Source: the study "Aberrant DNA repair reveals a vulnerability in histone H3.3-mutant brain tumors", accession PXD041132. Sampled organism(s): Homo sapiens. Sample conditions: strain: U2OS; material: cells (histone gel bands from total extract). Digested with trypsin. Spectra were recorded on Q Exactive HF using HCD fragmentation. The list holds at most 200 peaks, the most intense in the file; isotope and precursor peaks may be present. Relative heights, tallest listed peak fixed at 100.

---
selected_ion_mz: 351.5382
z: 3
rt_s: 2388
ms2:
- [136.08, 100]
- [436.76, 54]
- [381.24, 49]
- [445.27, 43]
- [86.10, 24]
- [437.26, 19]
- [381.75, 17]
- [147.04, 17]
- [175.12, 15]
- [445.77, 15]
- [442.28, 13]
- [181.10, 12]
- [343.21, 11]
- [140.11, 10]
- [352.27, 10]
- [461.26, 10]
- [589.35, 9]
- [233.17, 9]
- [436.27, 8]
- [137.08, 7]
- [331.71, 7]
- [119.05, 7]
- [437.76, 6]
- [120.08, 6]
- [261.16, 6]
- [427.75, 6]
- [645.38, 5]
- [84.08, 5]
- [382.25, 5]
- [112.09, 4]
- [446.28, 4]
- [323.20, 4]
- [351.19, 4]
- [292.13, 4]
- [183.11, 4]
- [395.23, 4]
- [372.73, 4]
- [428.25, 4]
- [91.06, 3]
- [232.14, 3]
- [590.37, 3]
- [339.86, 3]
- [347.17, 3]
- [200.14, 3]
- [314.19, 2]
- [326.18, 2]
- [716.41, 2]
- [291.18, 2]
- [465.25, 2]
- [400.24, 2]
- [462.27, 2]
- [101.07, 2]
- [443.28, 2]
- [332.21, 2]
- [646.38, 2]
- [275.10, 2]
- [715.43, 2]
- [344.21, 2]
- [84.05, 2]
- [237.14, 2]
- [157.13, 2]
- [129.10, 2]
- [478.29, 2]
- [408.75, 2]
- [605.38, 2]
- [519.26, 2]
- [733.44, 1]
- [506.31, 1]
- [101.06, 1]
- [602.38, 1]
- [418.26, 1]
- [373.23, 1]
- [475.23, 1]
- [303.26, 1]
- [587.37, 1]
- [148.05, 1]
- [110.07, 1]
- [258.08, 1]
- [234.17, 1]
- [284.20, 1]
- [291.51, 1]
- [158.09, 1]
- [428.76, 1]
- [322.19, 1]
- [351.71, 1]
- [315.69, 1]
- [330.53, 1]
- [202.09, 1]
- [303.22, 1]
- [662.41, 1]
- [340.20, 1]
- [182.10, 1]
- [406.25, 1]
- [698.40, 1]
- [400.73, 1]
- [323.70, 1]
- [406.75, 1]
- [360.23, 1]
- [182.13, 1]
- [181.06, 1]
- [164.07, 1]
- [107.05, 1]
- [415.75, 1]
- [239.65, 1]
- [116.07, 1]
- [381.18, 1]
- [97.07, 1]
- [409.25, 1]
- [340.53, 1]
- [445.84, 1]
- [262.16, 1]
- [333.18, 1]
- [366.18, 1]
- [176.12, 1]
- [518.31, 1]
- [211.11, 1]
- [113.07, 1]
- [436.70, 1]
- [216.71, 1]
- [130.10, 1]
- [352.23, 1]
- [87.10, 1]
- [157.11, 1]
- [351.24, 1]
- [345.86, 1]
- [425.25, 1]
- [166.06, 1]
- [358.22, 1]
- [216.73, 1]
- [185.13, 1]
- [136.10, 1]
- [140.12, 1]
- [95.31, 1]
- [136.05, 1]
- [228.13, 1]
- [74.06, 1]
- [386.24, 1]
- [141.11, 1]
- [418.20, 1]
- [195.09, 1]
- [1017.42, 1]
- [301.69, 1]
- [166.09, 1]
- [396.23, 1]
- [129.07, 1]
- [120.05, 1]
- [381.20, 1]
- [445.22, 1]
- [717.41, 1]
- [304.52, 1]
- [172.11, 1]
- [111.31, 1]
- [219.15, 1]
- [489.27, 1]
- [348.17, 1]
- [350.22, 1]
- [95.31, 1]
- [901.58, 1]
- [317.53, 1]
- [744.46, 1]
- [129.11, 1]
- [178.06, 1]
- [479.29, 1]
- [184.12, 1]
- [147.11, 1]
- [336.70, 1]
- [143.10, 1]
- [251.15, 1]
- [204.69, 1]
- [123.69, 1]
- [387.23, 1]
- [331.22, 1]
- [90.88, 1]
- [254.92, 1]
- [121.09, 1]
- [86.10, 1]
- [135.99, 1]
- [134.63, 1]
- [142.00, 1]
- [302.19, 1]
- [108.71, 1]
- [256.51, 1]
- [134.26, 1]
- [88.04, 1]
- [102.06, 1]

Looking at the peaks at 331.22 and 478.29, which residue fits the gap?
The distance between the peaks is 147.07, which fits the residue mass of phenylalanine (F), 147.07.

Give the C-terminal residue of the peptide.
Arginine, written R.

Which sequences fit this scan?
{"YQVK(prop)FRR": 0.90}

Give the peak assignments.
y1 at 175.12; y2 at 331.22; y3 at 478.29; y3^2 at 239.65; y4 at 662.41; y4^2 at 331.71; y5^2 at 381.24; y6^2 at 445.27; b2 at 292.13; y1-18 at 157.11; y1-17 at 158.09; y2-17 at 314.19; y3-17 at 461.26; y4-17 at 645.38; y4-17^2 at 323.20; y5-17 at 744.46; y5-17^2 at 372.73; y6-17^2 at 436.76; b2-17 at 275.10; parent-17^3 at 345.86; internal QV-28 at 200.14; internal QV at 228.13; internal VK(prop) at 284.20; internal VK(prop)FR at 587.37; Imm-Q-17 at 84.05; Imm-Q at 101.07; Imm-R-17 at 112.09; Imm-F at 120.08; Imm-R at 129.11; Imm-Y at 136.08; Imm-F M+1 at 121.09; Imm-Y M+1 at 137.08; y1 M+1 at 176.12; y4-17^2 M+1 at 323.70; y4^2 M+1 at 332.21; y5-17^2 M+1 at 373.23; y5^2 M+1 at 381.75; y5^2 M+2 at 382.25; y6-17^2 M+1 at 437.26; y6-17^2 M+2 at 437.76; y6^2 M+1 at 445.77; y6^2 M+2 at 446.28; y3-17 M+1 at 462.27; y4-17 M+1 at 646.38